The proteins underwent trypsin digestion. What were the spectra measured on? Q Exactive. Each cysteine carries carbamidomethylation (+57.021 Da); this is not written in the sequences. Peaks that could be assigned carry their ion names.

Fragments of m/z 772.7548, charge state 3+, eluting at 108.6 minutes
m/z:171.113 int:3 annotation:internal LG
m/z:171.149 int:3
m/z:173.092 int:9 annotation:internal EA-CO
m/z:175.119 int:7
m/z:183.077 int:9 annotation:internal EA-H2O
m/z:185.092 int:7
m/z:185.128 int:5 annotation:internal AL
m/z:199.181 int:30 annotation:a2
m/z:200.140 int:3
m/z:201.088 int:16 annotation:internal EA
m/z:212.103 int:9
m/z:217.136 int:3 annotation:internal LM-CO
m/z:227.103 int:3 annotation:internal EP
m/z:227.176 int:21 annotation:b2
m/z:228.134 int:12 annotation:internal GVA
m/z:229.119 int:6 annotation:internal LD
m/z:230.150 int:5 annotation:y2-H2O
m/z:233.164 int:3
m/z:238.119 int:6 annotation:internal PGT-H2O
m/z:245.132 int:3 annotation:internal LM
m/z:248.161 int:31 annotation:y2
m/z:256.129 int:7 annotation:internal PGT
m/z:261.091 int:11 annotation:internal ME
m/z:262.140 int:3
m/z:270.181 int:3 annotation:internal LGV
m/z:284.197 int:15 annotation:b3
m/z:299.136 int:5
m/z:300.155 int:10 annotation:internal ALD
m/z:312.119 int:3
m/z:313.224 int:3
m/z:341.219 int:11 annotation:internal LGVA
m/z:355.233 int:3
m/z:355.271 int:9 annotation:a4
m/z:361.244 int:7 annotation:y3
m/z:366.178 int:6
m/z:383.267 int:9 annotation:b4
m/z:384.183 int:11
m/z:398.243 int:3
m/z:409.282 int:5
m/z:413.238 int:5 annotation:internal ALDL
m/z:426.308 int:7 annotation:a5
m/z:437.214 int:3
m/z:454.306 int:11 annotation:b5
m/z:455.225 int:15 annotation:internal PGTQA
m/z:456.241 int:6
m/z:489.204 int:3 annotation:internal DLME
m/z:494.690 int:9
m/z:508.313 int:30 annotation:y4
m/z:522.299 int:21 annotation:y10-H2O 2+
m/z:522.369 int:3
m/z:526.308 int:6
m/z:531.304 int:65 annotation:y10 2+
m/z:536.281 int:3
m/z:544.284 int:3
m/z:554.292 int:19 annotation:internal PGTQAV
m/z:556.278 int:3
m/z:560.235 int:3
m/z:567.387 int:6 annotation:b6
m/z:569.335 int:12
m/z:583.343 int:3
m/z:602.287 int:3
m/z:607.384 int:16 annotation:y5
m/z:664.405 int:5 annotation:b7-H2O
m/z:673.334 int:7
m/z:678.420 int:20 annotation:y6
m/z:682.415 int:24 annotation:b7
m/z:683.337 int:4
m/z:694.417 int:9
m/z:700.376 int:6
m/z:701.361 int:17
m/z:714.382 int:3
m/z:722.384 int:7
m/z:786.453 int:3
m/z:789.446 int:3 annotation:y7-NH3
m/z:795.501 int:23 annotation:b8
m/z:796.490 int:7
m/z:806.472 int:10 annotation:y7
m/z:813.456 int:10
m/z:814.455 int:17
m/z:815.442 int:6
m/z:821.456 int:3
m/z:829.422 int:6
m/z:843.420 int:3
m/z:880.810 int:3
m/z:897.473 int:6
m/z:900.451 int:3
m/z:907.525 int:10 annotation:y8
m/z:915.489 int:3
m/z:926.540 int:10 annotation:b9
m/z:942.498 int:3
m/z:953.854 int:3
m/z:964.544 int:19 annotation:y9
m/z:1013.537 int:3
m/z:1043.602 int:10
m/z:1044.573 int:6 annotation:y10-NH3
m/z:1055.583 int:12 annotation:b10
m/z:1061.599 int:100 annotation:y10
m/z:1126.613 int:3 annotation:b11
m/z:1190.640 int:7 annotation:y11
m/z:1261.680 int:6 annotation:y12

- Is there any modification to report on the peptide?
  No, none.

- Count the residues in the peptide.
  22 residues.

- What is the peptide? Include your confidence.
  #1 ILGVALDLMEAEPGTQAVFITK (prob. 99%)

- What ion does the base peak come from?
  Peak m/z 1061.599 -> y10: the last 10 residues (PGTQAVFITK), charge 1+.

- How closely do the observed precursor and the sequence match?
  Error -0.9 ppm vs. calculated m/z 772.7555.

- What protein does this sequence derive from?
  PhoH family protein (MXAN_3188, Q1D7I4), residues 102 to 123.

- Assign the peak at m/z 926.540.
  Ion b9 is the peak at m/z 926.540: the first 9 residues (ILGVALDLM), charge 1+.